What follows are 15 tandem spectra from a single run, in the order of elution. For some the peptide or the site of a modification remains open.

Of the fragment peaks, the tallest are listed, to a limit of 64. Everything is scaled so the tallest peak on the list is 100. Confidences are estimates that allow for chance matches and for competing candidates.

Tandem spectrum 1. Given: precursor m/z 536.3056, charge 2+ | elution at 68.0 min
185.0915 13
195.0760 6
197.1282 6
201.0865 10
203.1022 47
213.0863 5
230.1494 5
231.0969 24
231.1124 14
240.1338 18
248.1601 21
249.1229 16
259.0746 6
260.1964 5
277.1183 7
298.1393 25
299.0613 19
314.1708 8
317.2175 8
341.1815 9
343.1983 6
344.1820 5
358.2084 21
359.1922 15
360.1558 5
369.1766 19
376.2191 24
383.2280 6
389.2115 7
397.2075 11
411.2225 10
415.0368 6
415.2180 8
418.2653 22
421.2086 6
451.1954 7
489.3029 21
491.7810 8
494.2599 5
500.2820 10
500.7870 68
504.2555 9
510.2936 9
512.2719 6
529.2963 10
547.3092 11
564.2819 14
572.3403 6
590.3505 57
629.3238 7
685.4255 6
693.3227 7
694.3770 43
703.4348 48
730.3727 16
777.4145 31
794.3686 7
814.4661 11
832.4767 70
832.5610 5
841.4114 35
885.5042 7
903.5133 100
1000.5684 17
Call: APAEITIQTK
Estimated probability: 99%
Runners-up: n/a
Explained peaks: 201.0865 int. AE, 230.1494 y2-H2O, 240.1338 b3, 248.1601 y2, 298.1393 int. PAE, 314.1708 int. AEI, 341.1815 a4, 343.1983 int. TIQ, 344.1820 int. EIT, 358.2084 y3-H2O, 359.1922 y3-NH3, 369.1766 b4, 376.2191 y3, 411.2225 int. PAEI, 415.2180 int. AEIT, 489.3029 y4, 491.7810 y9-H2O^2, 500.7870 y9^2, 512.2719 int. PAEIT, 572.3403 y5-H2O, 590.3505 y5, 685.4255 y6-H2O, 703.4348 y6, 814.4661 y7-H2O, 832.4767 y7, 885.5042 y8-H2O, 903.5133 y8, 1000.5684 y9
Probably mixed in: TEM(ox)FETGIK, charge 2, m/z 536.25; its peaks: 231.0969 b2, 260.1964 y2, 317.2175 y3, 418.2653 y4, 547.3092 y5, 694.3770 y6, 841.4114 y7

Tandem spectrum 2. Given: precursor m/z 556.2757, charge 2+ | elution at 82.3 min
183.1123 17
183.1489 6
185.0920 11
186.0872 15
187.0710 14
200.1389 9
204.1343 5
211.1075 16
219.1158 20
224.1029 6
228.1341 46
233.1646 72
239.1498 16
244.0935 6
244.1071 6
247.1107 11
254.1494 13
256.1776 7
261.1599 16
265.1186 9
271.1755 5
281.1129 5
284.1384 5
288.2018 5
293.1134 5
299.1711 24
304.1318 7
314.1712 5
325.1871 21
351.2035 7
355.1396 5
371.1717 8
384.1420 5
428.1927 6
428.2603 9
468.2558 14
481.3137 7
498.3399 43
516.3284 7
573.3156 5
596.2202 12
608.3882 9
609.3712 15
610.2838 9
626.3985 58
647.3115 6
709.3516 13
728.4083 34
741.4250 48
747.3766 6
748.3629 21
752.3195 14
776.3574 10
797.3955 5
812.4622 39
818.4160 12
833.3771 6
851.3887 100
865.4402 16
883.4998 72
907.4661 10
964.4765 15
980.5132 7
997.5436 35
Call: M(ox)VGVVGSDFGK
Estimated probability: 90%
Runners-up: n/a
Explained peaks: 183.1123 b2-CH4SO, 204.1343 y2, 219.1158 a2, 247.1107 b2, 304.1318 b3, 351.2035 y3, 610.2838 y6, 709.3516 y7, 865.4402 y9
Probably mixed in: INAADQPLLR, charge 2, m/z 555.82; its peaks: 228.1341 b2, 288.2018 y2, 299.1711 b3, 498.3399 y4, 626.3985 y5, 741.4250 y6, 812.4622 y7, 883.4998 y8, 997.5436 y9

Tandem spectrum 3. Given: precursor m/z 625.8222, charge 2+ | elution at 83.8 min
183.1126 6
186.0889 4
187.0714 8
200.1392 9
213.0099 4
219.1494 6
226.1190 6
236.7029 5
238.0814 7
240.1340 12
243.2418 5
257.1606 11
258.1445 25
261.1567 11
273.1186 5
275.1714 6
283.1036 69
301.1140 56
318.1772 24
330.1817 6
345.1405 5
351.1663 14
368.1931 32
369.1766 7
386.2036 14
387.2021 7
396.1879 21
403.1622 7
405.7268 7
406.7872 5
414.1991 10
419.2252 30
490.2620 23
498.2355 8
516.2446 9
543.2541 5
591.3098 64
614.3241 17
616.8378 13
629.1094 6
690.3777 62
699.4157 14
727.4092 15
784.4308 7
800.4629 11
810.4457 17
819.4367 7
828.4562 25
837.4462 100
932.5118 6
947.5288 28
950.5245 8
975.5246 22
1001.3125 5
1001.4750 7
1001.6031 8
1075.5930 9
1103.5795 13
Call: EGNIFVTATGNK
Estimated probability: 99%
Runners-up: n/a
Explained peaks: 187.0714 b2, 261.1567 y2, 273.1186 a3, 283.1036 b3-H2O, 301.1140 b3, 318.1772 y3, 386.2036 a4, 396.1879 b4-H2O, 414.1991 b4, 419.2252 y4, 490.2620 y5, 543.2541 b5-H2O, 591.3098 y6, 690.3777 y7, 819.4367 y8-H2O, 837.4462 y8, 932.5118 y9-H2O, 950.5245 y9, 1103.5795 y11-H2O
Probably mixed in: RLETNLTFQK, charge 2, m/z 625.35; its peaks: 275.1714 y2, 614.3241 b5, 727.4092 b6, 828.4562 b7, 975.5246 b8

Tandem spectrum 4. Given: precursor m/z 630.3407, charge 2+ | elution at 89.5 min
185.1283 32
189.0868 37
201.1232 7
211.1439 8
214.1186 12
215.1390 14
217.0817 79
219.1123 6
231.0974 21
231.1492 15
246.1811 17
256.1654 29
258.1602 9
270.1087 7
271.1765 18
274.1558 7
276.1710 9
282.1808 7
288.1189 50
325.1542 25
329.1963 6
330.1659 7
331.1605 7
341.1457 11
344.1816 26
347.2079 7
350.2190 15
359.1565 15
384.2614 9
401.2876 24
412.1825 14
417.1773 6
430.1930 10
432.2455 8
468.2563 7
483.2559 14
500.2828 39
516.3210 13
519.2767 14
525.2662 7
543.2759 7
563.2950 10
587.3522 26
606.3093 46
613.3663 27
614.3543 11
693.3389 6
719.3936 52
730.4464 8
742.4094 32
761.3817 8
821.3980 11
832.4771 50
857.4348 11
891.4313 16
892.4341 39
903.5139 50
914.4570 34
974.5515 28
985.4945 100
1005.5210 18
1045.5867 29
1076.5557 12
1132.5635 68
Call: ALAIAQEAGYPR
Estimated probability: 90%
Runners-up: n/a
Explained peaks: 185.1283 b2, 256.1654 b3, 563.2950 y5, 891.4313 y8
Probably mixed in: SEAAALLSSGEVK, charge 2, m/z 631.34; its peaks: 217.0817 b2, 246.1811 y2, 288.1189 b3, 359.1565 b4, 430.1930 b5, 432.2455 y4, 519.2767 y5, 543.2759 b6, 606.3093 y6, 719.3936 y7, 832.4771 y8, 903.5139 y9, 974.5515 y10, 1045.5867 y11

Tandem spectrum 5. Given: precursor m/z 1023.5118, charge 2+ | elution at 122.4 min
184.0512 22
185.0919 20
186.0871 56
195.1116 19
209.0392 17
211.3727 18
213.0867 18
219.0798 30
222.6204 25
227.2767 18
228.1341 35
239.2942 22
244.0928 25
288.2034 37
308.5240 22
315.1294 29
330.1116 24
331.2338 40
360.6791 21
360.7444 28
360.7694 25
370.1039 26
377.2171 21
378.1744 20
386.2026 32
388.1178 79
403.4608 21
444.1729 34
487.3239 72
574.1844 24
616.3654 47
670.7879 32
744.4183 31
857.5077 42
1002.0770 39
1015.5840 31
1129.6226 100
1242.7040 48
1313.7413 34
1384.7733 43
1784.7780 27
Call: ANEEM(ox)AAAINSALQEGVALK
Estimated probability: 99%
Runners-up: n/a
Explained peaks: 186.0871 b2, 219.0798 int. M(ox)A, 228.1341 int. IN, 244.0928 int. NE, 315.1294 b3, 331.2338 y3, 386.2026 int. AINS, 444.1729 b4, 487.3239 y5, 574.1844 b5-NH3, 616.3654 y6, 744.4183 y7, 857.5077 y8, 1015.5840 y10, 1129.6226 y11, 1242.7040 y12, 1313.7413 y13, 1384.7733 y14

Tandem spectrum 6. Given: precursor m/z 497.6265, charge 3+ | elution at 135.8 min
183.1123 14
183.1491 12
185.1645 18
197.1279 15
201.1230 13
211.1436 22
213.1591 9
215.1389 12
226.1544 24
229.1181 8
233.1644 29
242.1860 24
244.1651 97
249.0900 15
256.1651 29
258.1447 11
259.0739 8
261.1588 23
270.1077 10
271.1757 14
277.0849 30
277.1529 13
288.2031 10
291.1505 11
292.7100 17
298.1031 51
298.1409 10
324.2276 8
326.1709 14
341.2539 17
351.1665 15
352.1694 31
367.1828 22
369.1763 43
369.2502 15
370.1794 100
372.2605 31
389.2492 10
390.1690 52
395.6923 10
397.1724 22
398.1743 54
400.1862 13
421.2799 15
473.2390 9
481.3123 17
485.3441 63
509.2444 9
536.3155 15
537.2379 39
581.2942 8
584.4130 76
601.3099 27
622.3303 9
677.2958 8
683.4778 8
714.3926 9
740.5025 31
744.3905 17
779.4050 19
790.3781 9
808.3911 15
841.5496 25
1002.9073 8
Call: M(ox)ELFLTGVVLKPK
Estimated probability: 99%
Runners-up: n/a
Explained peaks: 226.1544 y2-H2O, 244.1651 y2, 249.0900 a2, 256.1651 int. GVV, 258.1447 int. TGV, 259.0739 b2-H2O, 277.0849 b2, 292.7100 y5^2, 326.1709 b3-CH4SO, 341.2539 int. VLK, 369.2502 int. GVVL, 372.2605 y3, 390.1690 b3, 421.2799 y8^2, 473.2390 b4-CH4SO, 485.3441 y4, 509.2444 a4, 537.2379 b4, 584.4130 y5, 683.4778 y6, 740.5025 y7, 744.3905 b7-CH4SO, 790.3781 b7-H2O, 808.3911 b7, 841.5496 y8
Probably mixed in: ERFPALNEFTIR, charge 3, m/z 498.27; its peaks: 288.2031 y2, 389.2492 y3, 536.3155 y4, 601.3099 b5, 714.3926 b6, 779.4050 y6

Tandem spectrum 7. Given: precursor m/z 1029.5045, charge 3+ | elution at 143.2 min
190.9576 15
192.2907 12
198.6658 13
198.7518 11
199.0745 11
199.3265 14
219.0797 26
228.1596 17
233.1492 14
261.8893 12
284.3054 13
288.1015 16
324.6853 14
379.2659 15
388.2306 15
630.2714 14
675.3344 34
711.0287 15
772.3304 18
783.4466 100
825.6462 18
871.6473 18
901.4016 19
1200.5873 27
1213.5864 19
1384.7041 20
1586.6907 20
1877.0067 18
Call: M(ox)ASLANVGVITGELKDEEDEADPNAIVNR
Estimated probability: 60%
Runners-up: n/a
Explained peaks: 219.0797 b2, 288.1015 b3-H2O, 388.2306 y3, 783.4466 y7, 1213.5864 y11, 1586.6907 y14

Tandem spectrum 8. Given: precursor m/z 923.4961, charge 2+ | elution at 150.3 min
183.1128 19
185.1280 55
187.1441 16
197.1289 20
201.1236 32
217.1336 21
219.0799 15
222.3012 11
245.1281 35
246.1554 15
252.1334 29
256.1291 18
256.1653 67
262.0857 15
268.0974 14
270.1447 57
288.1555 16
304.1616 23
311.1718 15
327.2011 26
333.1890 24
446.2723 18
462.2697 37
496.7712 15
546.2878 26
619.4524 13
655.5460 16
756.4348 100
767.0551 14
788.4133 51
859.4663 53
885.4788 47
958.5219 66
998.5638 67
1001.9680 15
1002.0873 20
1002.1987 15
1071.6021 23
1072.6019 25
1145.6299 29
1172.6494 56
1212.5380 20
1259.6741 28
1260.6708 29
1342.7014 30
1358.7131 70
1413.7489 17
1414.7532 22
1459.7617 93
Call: LSSVTGETLAVLELEER
Estimated probability: 99%
Runners-up: n/a
Explained peaks: 183.1128 b2-H2O, 201.1236 b2, 270.1447 b3-H2O, 288.1555 b3, 304.1616 y2, 546.2878 y4, 788.4133 y6, 958.5219 y8, 1071.6021 y9, 1072.6019 y9+i, 1172.6494 y10, 1358.7131 y12, 1459.7617 y13

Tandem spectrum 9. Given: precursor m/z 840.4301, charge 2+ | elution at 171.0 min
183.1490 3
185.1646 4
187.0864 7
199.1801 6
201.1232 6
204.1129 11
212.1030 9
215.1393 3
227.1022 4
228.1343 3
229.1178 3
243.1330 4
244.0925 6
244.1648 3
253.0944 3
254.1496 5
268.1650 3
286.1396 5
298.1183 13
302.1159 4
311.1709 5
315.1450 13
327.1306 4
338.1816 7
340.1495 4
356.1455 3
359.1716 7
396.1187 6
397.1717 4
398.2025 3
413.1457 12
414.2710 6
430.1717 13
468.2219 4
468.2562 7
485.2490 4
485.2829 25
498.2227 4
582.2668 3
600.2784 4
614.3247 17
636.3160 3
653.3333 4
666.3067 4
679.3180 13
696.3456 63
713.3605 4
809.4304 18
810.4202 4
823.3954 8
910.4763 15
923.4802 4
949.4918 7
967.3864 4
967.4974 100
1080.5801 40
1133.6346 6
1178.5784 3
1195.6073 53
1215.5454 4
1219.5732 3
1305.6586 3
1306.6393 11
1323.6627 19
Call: GLWQDIGTLPNFYR
Estimated probability: 99%
Runners-up: n/a
Explained peaks: 201.1232 int. DI-CO, 212.1030 int. PN, 215.1393 int. TL, 229.1178 int. DI, 244.0925 int. QD, 286.1396 int. DIG, 315.1450 int. WQ, 338.1816 y2, 359.1716 int. PNF, 430.1717 int. WQD, 468.2219 b4-NH3, 485.2490 b4, 582.2668 b5-H2O, 600.2784 b5, 653.3333 y11-H2O^2, 679.3180 y5-NH3, 696.3456 y5, 713.3605 b6, 809.4304 y6, 910.4763 y7, 949.4918 y8-H2O, 967.4974 y8, 1080.5801 y9, 1178.5784 b11-NH3, 1195.6073 b11, 1305.6586 y11-H2O, 1306.6393 y11-NH3, 1323.6627 y11

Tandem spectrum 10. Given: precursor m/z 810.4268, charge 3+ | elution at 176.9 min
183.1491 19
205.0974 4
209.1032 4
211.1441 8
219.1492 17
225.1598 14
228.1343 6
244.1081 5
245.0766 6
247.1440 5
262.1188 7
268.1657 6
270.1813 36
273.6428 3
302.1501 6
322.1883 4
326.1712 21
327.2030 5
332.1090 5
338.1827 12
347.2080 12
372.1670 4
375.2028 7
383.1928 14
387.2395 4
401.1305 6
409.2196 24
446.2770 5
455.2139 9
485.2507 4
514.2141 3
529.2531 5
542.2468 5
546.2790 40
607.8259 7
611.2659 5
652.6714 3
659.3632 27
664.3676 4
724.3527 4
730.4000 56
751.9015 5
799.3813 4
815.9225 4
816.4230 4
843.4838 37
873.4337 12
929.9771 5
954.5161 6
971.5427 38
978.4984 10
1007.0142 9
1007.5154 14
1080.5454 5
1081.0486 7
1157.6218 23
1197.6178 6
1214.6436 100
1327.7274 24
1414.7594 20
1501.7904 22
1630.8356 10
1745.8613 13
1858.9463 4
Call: GIVFGPLDESSIGWQIALHAYR
Estimated probability: 99%
Runners-up: n/a
Explained peaks: 183.1491 int. PL-CO, 205.0974 int. FG, 209.1032 int. HA, 211.1441 int. PL, 219.1492 int. VF-CO, 244.1081 int. GW, 245.0766 int. DE, 247.1440 int. VF, 268.1657 int. GPL, 270.1813 b3, 273.6428 y4^2, 302.1501 int. FGP, 322.1883 int. ALH, 326.1712 int. PLD, 332.1090 int. DES, 338.1827 y2, 372.1670 int. GWQ, 383.1928 int. GPLD, 409.2196 y3, 455.2139 int. PLDE, 485.2507 int. IGWQ, 529.2531 y4-NH3, 542.2468 int. PLDES, 546.2790 y4, 607.8259 y10^2, 659.3632 y5, 664.3676 y11^2, 730.4000 y6, 815.9225 y14^2, 816.4230 y14^2+i, 843.4838 y7, 873.4337 y15^2, 929.9771 y16^2, 954.5161 y8-NH3, 971.5427 y8, 978.4984 y17^2, 1007.0142 y18^2, 1007.5154 y18^2+i, 1080.5454 y19^2, 1081.0486 y19^2+i, 1157.6218 y9, 1197.6178 b12-H2O, 1214.6436 y10, 1327.7274 y11, 1414.7594 y12, 1501.7904 y13, 1630.8356 y14, 1745.8613 y15, 1858.9463 y16

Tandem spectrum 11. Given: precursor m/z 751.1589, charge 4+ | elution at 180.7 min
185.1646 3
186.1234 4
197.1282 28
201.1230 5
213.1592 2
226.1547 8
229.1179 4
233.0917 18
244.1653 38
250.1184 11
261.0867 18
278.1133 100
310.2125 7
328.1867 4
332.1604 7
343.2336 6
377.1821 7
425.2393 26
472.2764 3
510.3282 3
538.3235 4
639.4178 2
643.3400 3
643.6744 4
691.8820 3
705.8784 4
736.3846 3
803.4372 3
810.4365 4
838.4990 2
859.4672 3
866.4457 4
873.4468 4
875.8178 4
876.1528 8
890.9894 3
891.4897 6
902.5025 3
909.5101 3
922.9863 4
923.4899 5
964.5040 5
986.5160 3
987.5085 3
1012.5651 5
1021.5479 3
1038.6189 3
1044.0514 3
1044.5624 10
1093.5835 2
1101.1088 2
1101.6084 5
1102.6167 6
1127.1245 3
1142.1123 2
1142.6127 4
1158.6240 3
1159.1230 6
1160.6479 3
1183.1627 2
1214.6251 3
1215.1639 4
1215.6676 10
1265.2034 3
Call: YNVPVLDIGQSVIHNHLSLGM(ox)LIEVPK
Estimated probability: 90%
Runners-up: n/a
Explained peaks: 185.1646 int. VL-CO, 197.1282 int. VP, 201.1230 int. LS, 213.1592 int. VL, 226.1547 y2-H2O, 229.1179 int. LD, 244.1653 y2, 250.1184 a2, 261.0867 b2-NH3, 278.1133 b2, 310.2125 int. PVL, 328.1867 int. VLD, 343.2336 y3, 377.1821 b3, 425.2393 int. PVLD, 472.2764 y4, 538.3235 int. PVLDI, 838.4990 y8-CH4SO, 875.8178 y24^3, 876.1528 y24^3+i, 902.5025 y8, 1012.5651 y19-CH4SO^2, 1038.6189 y10-CH4SO, 1044.5624 y19^2, 1101.1088 y20^2, 1101.6084 y20^2+i, 1102.6167 y10, 1158.6240 y21^2, 1159.1230 y21^2+i, 1183.1627 y22-CH4SO^2, 1215.1639 y22^2, 1215.6676 y22^2+i

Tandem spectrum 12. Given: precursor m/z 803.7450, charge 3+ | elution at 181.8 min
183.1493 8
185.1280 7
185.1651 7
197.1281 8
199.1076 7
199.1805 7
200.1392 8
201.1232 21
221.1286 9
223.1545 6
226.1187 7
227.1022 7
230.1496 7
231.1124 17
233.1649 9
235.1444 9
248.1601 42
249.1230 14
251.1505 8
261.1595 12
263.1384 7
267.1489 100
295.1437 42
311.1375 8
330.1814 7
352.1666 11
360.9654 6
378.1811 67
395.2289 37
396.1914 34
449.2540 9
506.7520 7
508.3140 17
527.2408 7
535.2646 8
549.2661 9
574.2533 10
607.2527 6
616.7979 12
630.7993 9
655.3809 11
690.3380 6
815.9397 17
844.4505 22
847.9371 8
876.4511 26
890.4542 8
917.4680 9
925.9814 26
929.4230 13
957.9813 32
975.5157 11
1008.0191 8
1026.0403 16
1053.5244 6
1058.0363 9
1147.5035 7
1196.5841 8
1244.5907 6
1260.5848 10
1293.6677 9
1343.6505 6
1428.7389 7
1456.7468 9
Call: FFTVYGPWGRPDM(ox)ALFLFTK
Estimated probability: 90%
Runners-up: n/a
Explained peaks: 185.1280 int. AL, 201.1232 int. TV, 221.1286 int. FT-CO, 230.1496 y2-H2O, 231.1124 int. FT-H2O, 233.1649 int. LF-CO, 235.1444 int. VY-CO, 248.1601 y2, 249.1230 int. FT, 261.1595 int. LF, 263.1384 int. VY, 267.1489 a2, 295.1437 b2, 378.1811 b3-H2O, 395.2289 y3, 396.1914 b3, 508.3140 y4, 655.3809 y5, 815.9397 y14-CH4SO^2, 844.4505 y15-CH4SO^2, 847.9371 y14^2, 876.4511 y15^2, 925.9814 y16-CH4SO^2, 957.9813 y16^2, 1026.0403 y18-CH4SO^2, 1058.0363 y18^2

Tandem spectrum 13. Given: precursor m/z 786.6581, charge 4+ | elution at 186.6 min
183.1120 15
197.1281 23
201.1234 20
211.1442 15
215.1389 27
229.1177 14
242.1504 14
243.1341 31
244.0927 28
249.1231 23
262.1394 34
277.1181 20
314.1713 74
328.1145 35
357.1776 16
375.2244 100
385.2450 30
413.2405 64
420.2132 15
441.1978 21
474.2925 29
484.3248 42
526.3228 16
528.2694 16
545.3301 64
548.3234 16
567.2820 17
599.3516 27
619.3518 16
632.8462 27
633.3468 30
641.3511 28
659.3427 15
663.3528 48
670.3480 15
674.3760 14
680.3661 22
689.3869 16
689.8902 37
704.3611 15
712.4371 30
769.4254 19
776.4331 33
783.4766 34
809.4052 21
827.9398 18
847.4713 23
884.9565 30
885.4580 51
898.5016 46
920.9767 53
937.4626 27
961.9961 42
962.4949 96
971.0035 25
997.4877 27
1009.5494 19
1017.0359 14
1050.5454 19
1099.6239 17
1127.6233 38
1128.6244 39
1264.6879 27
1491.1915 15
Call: FESGIIRNPIHLFEDATIQDAIDLM(ox)IR
Estimated probability: 90%
Runners-up: n/a
Explained peaks: 249.1231 a2, 277.1181 b2, 357.1776 int. IQD, 413.2405 int. AIDL, 484.3248 y4-CH4SO, 548.3234 y4, 599.3516 y5-CH4SO, 632.8462 b11^2, 633.3468 b11^2+i, 663.3528 y5, 689.3869 b12^2, 712.4371 y6-CH4SO, 776.4331 y6, 783.4766 y7-CH4SO, 847.4713 y7, 884.9565 b15^2, 885.4580 b15^2+i, 898.5016 y8-CH4SO, 961.9961 b17-H2O^2, 962.4949 y8, 971.0035 b17^2, 1099.6239 a10, 1127.6233 b10, 1128.6244 b10+i, 1264.6879 b11

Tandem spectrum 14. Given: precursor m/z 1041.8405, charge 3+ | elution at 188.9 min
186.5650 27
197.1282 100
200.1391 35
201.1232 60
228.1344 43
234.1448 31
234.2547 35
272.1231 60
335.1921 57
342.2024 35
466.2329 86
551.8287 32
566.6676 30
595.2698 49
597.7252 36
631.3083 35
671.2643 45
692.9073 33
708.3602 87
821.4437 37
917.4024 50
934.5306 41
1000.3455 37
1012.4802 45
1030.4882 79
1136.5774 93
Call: VGDVMATGDALPVVSEDAM(ox)LSDLILEMTSK
Estimated probability: 90%
Runners-up: n/a
Explained peaks: 197.1282 int. PV, 201.1232 int. LS, 234.1448 y2, 272.1231 b3, 335.1921 y3, 342.2024 int. DLI, 466.2329 y4, 595.2698 y5, 708.3602 y6, 821.4437 y7, 917.4024 b10, 934.5306 y8, 1012.4802 b11-H2O, 1030.4882 b11, 1136.5774 y10

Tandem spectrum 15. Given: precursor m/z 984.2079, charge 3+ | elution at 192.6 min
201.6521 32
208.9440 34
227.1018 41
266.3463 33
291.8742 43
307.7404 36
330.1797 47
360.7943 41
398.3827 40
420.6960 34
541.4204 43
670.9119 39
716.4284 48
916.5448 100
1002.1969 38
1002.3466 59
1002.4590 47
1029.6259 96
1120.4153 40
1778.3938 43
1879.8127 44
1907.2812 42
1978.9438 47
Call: LGVDINALLVSQPESGEQALSIVETLVR
Estimated probability: 60%
Runners-up: n/a
Explained peaks: 716.4284 y6, 916.5448 y8, 1029.6259 y9

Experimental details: Taxon: Chlorobaculum tepidum TLS. Recorded for this sample: material: whole cell lysate; time: 20 hours post incubation. The protein sample was treated with trypsin for digestion. Dissociation method: HCD.